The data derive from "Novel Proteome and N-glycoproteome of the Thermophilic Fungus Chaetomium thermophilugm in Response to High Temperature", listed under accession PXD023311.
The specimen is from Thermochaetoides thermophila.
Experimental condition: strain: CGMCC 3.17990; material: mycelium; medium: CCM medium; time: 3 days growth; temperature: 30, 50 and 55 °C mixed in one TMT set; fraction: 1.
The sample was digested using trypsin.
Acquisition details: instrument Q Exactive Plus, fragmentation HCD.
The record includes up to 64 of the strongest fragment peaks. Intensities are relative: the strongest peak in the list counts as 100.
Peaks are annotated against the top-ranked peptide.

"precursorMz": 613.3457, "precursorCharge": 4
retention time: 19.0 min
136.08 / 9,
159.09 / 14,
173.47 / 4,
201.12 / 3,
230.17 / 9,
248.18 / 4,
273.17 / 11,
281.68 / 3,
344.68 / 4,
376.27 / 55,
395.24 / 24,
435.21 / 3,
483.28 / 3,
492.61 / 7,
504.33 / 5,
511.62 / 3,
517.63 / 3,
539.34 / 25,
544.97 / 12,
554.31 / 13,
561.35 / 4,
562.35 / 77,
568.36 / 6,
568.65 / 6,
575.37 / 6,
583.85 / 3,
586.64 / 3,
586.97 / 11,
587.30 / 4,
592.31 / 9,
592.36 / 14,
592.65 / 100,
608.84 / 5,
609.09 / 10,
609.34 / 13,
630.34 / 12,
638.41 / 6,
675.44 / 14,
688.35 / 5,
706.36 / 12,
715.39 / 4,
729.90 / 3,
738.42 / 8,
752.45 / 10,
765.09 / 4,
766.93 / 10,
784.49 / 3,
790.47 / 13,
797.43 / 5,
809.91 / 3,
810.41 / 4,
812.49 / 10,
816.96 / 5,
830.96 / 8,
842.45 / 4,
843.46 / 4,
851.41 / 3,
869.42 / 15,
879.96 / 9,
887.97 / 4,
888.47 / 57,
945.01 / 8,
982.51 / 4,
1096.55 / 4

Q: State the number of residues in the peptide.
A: 14 amino acid residues.

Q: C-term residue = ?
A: That is lysine (K).

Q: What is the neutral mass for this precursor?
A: Applying (m/z − 1.00728) × 4 yields 2449.354 Da.

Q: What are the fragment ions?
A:
b11 3+: 592.65
y2: 562.35
b11 2+: 888.47
y1: 376.27
b6 3+: 395.24
y3: 675.44
imm W: 159.09
b6 2+: 592.36
b10 3+: 554.31
y4: 790.47
precursor-NH3 4+ iso1: 609.34
b12 3+: 630.34
y2-NH3 2+: 273.17
precursor-NH3 4+: 609.09
b9 2+: 766.93
whole tag: 230.17
b11-NH3 2+: 879.96
imm Y: 136.08
b12 2+: 945.01
b8 2+: 738.42
b10 2+: 830.96
b8 3+: 492.61
precursor-H2O 4+: 608.84
b9 3+: 511.62
b6-NH3 2+: 583.85
b8-NH3 2+: 729.90
y2 2+: 281.68

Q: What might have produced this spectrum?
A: [TMT6plex]-RVPK[TMT6plex]EDYEGQDLWK[TMT6plex] 99%

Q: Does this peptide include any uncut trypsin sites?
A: 2, namely after R1 and K4.

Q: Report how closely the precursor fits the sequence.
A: With a calculated m/z of 613.3466, the error comes to -1.5 ppm.

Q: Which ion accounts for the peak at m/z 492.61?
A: m/z 492.61 is labelled b8 3+, which refers to the first 8 residues (RVPKEDYE), charge 3+.

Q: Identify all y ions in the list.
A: y1, y2, y3 and y4.